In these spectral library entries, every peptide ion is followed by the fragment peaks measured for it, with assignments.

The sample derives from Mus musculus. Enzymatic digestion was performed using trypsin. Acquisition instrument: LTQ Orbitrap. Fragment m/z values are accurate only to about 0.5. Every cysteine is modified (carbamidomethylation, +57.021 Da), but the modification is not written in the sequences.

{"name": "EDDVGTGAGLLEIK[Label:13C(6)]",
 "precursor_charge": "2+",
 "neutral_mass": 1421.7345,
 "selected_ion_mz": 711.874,
 "m_z": [263.2, 266.3, 342.2, 377.2, 394.6, 395.4, 413.2, 431.2, 441.2, 448.3, 449.3, 459.1, 498.2, 508.6, 523.4, 527.4, 528.3, 546.4, 563.4, 564.3, 581.3, 595.2, 599.4, 617.3, 621.6, 638.1, 640.3, 667.5, 668.4, 669.5, 677.4, 678.6, 680.9, 683.2, 685.0, 688.8, 689.5, 693.8, 694.6, 702.2, 703.0, 727.4, 745.3, 749.6, 784.3, 805.5, 806.6, 896.3, 897.4, 907.7, 946.5, 960.6, 963.7, 964.6, 992.4, 1010.4, 1028.4, 1063.5, 1121.4, 1139.1, 1139.7, 1157.5, 1252.5, 1270.6],
 "h": [3, 3, 6, 6, 3, 8, 9, 4, 7, 4, 7, 7, 4, 10, 3, 3, 3, 3, 3, 5, 5, 2, 10, 7, 3, 4, 3, 3, 4, 2, 4, 24, 4, 2, 5, 2, 4, 100, 10, 11, 21, 10, 5, 4, 4, 7, 27, 3, 6, 9, 5, 3, 9, 50, 3, 16, 4, 5, 4, 3, 9, 6, 7, 4],
 "assignment": ["", "y2", "b3-H2O", "", "", "y3", "", "a4", "b4-H2O", "", "", "b4", "b5-H2O", "y4", "", "", "", "", "", "", "", "", "b6-H2O", "b6", "y5", "", "", "", "", "", "", "y6", "", "", "", "", "", "", "", "", "precursor-H2O^2+", "b8-H2O", "b8", "y7", "b9-H2O", "", "y8", "", "b10-H2O", "y9", "", "", "", "y10", "", "b11-H2O", "b11", "", "", "", "b12-H2O", "", "", "b13"]}
Posterior probability: 99%

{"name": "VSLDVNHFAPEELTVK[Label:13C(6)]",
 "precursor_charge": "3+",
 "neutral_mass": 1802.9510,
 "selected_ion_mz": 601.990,
 "m_z": [343.7, 411.2, 411.9, 433.9, 442.8, 446.8, 469.5, 478.3, 483.1, 486.2, 488.2, 488.9, 492.3, 519.5, 540.0, 543.2, 545.4, 553.2, 559.6, 566.1, 566.8, 571.6, 572.5, 575.0, 577.4, 578.3, 580.1, 580.8, 583.5, 584.2, 589.0, 590.0, 592.6, 593.7, 645.8, 686.6, 687.5, 692.4, 695.5, 724.3, 725.3, 752.8, 753.5, 765.1, 781.2, 800.9, 808.3, 809.4, 810.1, 817.1, 821.5, 822.5, 844.1, 852.6, 853.3, 858.2, 866.4, 884.5, 892.6, 966.0, 975.6, 983.5, 984.6, 1004.6],
 "h": [4, 29, 3, 3, 5, 3, 3, 5, 3, 2, 10, 6, 11, 4, 5, 2, 3, 3, 12, 9, 5, 5, 3, 2, 3, 6, 3, 2, 3, 4, 4, 12, 6, 8, 10, 12, 3, 4, 10, 2, 3, 24, 5, 3, 4, 7, 4, 100, 22, 2, 37, 4, 4, 9, 39, 8, 4, 3, 5, 3, 2, 12, 3, 3],
 "assignment": ["", "y7^2+", "", "", "", "", "", "", "", "", "", "", "b9^2+", "", "", "", "", "", "", "", "", "", "", "", "", "", "", "", "", "", "y10^2+", "", "", "", "y11^2+", "y12-H2O^2+", "", "", "y12^2+", "y6", "", "y13^2+", "", "", "", "", "", "y14^2+", "", "", "y7", "y7 M+1", "", "", "y15^2+", "", "", "", "y8", "", "", "b9", "b9 M+1", ""]}
Posterior probability: 99%

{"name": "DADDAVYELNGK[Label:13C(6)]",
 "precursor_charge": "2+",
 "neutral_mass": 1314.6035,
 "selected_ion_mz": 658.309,
 "m_z": [240.2, 276.1, 304.2, 324.4, 332.2, 355.3, 387.4, 391.2, 393.4, 401.2, 419.3, 450.4, 463.3, 468.3, 488.2, 493.4, 498.6, 500.3, 502.4, 506.2, 511.2, 512.2, 542.7, 563.4, 565.7, 566.4, 568.4, 569.4, 573.0, 584.6, 586.5, 587.3, 597.3, 598.3, 600.1, 614.6, 615.4, 618.2, 622.7, 623.5, 627.0, 635.7, 636.7, 639.7, 640.3, 641.3, 643.4, 645.8, 648.8, 649.5, 650.4, 712.2, 728.0, 729.5, 750.2, 756.7, 786.5, 813.6, 827.6, 828.6, 879.5, 992.4, 1106.6, 1122.6],
 "h": [1, 1, 1, 1, 2, 3, 7, 2, 1, 2, 1, 1, 3, 2, 3, 1, 2, 5, 3, 1, 1, 2, 2, 1, 1, 2, 1, 1, 1, 2, 3, 9, 4, 1, 2, 13, 100, 1, 2, 2, 1, 2, 3, 4, 14, 53, 1, 1, 23, 18, 2, 1, 2, 17, 2, 1, 2, 1, 1, 5, 2, 4, 1, 1],
 "assignment": ["", "", "", "", "", "", "", "", "", "", "", "", "", "", "b5", "", "", "", "", "", "", "", "", "", "", "y5", "", "", "", "", "", "b6", "", "", "", "", "", "", "", "", "", "", "", "", "", "", "", "", "precursor-H2O^2+", "", "", "", "", "y6", "b7", "", "", "", "", "y7", "", "b9", "", ""]}
Posterior probability: 99%